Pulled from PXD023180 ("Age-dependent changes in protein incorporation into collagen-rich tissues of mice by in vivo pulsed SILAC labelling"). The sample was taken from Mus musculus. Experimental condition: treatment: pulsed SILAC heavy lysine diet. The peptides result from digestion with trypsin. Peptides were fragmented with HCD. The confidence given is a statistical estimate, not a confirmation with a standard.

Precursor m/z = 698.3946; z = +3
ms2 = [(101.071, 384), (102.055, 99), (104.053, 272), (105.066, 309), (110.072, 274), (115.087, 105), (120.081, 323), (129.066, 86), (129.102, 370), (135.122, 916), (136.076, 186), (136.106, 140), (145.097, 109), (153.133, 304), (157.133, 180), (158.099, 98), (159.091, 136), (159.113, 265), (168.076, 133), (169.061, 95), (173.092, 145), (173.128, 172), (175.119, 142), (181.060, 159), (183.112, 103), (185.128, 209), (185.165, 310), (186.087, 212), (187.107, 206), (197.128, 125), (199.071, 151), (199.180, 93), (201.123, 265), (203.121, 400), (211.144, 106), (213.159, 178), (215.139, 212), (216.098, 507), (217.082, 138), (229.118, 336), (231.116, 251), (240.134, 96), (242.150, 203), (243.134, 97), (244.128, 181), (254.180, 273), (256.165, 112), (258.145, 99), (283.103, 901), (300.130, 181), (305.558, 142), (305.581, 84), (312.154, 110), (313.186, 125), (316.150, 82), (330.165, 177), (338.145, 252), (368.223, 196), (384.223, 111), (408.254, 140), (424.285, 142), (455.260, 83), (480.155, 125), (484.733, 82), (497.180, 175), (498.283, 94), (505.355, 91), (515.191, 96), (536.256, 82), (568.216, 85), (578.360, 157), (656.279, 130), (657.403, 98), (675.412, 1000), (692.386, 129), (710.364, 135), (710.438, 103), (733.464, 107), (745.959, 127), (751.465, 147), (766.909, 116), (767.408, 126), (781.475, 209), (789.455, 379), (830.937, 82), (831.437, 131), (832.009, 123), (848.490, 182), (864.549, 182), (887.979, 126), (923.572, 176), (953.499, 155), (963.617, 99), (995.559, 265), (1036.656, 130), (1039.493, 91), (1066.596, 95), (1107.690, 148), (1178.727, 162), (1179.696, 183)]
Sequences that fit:
1. QGNMTAALQAALK[Label:13C(6)]NPPINTK[Label:13C(6)] (confidence 0.99)
Mods: a heavy SILAC label on K13 and a heavy SILAC label on K20; Molecular formula: C77[13C]12H153N27O28S; Calculated monoisotopic mass: 2092.1502 Da; Precursor mass error: +5.6 ppm; Backbone bonds with an ion: 15 of 19; Organism: Mus musculus
Assignments: a1 101.071, immonium M 104.053, y1-H2O 135.122, y1-NH3 136.106, y1 153.133, b2-H2O 168.076, b2-NH3 169.061, b2 186.087, internal TAA 244.128, y2 254.180, internal AAL 256.165, b3-NH3 283.103, b3 300.130, internal ALQ 313.186, y3 368.223, internal AALQ 384.223, b5-NH3 515.191, y5 578.360, b7-H2O 656.279, y6-H2O 657.403, y6 675.412, precursor-H2O 3+ 692.386, y13 2+ 710.438, y14 2+ 745.959, y15 2+ 781.475, y7 789.455, y8 923.572, y9 1036.656, b11-H2O 1039.493, y10 1107.690, y11 1178.727